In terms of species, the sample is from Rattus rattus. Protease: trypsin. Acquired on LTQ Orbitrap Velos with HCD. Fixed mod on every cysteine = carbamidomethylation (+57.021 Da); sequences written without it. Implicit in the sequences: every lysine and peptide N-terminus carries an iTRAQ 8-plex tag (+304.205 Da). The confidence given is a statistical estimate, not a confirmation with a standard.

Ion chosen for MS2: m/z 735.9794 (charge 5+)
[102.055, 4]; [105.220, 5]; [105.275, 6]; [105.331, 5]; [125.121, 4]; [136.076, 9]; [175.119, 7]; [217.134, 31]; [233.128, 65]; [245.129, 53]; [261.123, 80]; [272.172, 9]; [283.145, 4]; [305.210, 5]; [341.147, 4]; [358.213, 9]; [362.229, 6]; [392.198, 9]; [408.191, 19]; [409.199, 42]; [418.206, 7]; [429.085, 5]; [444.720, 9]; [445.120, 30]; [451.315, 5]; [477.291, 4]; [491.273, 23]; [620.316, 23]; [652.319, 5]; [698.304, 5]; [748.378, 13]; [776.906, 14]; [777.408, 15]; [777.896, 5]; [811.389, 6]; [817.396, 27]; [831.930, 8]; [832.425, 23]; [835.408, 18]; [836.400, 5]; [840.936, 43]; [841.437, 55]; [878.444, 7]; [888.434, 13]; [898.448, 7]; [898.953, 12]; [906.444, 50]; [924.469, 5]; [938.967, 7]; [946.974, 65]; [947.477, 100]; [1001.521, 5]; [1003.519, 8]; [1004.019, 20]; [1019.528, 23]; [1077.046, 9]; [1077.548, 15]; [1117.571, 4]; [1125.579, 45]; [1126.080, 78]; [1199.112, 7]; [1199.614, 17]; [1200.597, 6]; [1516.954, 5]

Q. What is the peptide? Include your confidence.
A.
#1 GEEQSAIPYFPFIPDQPFRVEILCEHPR (0.99)

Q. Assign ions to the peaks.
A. E immonium (102.06), Y immonium (136.08), y1 (175.12), int FP-CO (217.13), int FP (245.13), y4-NH3^2 (261.12), y2 (272.17), whole tag (305.21), y5-NH3^2 (341.15), int PFI (358.21), b1 (362.23), y3-NH3 (392.20), int PYF (408.19), b2 (491.27), b3 (620.32), int PYFPF (652.32), y5 (698.30), b4 (748.38), y12^2 (776.91), y12^2+i (777.41), y6 (811.39), b5-H2O (817.40), y13-H2O^2 (831.93), y13-NH3^2 (832.43), b5 (835.41), b5+i (836.40), y13^2 (840.94), y13^2+i (841.44), a6 (878.44), b6-H2O (888.43), y14^2 (898.45), y14^2+i (898.95), b6 (906.44), y7 (924.47), y15^2 (946.97), y15^2+i (947.48), b7-H2O (1001.52), y16^2 (1003.52), b7 (1019.53), y17^2 (1077.05), y17^2+i (1077.55), y18^2 (1125.58), y18^2+i (1126.08), y19^2 (1199.11), y19^2+i (1199.61)

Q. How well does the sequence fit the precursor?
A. The m/z calculates to 735.9772, so the error is +2.9 ppm.

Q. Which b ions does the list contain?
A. b1, b2, b3, b4, b5, b6 and b7.

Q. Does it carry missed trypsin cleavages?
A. n = 1; after R19.